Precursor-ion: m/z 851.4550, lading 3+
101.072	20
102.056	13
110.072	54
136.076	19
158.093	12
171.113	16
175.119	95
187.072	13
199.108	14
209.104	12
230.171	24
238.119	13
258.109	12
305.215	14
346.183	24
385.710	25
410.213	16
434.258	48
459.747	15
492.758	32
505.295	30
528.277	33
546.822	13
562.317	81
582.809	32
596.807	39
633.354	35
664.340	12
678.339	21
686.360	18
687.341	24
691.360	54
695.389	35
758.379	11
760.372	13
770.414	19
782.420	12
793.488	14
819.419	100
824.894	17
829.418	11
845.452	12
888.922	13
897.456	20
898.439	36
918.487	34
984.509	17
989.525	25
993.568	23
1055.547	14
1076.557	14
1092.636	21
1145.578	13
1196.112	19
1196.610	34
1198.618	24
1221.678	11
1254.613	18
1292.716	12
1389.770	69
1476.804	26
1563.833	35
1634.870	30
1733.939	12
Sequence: (+304.21)-EAGEQVASSPAEVAEK(+304.21)ADR, 0.99
Mods: a TMTpro tag on the N-terminus and a TMTpro tag on K16; Molecular formula: C95[13C]14H180N26[15N]4O39; Monoisotopic mass: 2551.3375 Da; Precursor mass error: +2.2 ppm; Matched intensity: 56%; Source protein: 3-hydroxyisobutyrate dehydrogenase, mitochondrial (Hibadh, Q99L13); Neutral mass: 2551.343 Da
What each peak is:
819.419 → b_5
175.119 → y_1
562.317 → b_3
1389.770 → y_10
691.360 → b_4
434.258 → b_1
695.389 → y_10++
1563.833 → y_12
918.487 → b_6
505.295 → b_2
1634.870 → y_13
1476.804 → y_11
989.525 → b_7
993.568 → y_6
1092.636 → y_7
101.072 → imm(Q)
171.113 → VA internal
793.488 → y_4
1076.557 → b_8
305.215 → intact tag
102.056 → imm(E)
546.822 → y_7++
187.072 → GE internal
1145.578 → b_9-H2O
258.109 → EQ internal
782.420 → y_12++
1292.716 → y_9
845.452 → parent-H2O+++
158.093 → y_1-NH3
1733.939 → y_14
1221.678 → y_8

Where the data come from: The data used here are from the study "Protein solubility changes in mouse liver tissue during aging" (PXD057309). Taxonomy: Mus musculus. Digestion: trypsin. The fragmentation method was HCD, and the measurements were made on Orbitrap Exploris 480.